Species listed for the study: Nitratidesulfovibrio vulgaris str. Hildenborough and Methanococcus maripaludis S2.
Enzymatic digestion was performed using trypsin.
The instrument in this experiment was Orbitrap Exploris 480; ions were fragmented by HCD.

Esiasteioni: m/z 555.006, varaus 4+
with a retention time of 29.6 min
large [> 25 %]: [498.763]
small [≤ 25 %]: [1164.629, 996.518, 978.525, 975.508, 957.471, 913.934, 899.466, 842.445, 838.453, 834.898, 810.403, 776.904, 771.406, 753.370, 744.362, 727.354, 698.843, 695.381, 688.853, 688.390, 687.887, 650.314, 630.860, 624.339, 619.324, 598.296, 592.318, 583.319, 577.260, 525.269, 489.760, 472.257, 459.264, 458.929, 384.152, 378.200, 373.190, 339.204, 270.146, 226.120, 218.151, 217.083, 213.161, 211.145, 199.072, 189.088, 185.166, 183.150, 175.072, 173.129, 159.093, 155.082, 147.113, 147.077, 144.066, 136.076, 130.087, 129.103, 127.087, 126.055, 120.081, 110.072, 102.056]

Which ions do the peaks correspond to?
[(147.113, "y(1)+ +K"), (218.151, "y(2)+ +A"), (592.318, "y(5)+ +MKD"), (838.453, "y(7)+ +FV"), (975.508, "y(8)+ +H"), (688.853, "y(11)++ +SWQ"), (753.370, "y(12)++ +E"), (834.898, "y(13)++ +Y"), (913.934, "y(15)++ +GT"), (217.083, "b(2)+ +DT"), (129.103, "y(1)-H2O+"), (130.087, "y(1)-NH3+"), (744.362, "y(12)-H2O++"), (199.072, "b(2)-H2O+"), (189.088, "a(2)+"), (102.056, "imm. E"), (110.072, "imm. H"), (120.081, "imm. F"), (136.076, "imm. Y"), (159.093, "imm. W")]

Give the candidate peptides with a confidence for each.
DTSSGTYESWQHFVMKDAK (0.99)
Probable co-eluting peptide: IPGAFVFSSGK, 2+, precursor 555.31. Ions: b(2)+ 211.145, b(4)+ 339.204, y(4)+ 378.200, y(5)+ 525.269, y(6)+ 624.339, y(7)+ 771.406, y(8)+ 842.445, y(9)+ 899.466, y(10)+ 996.518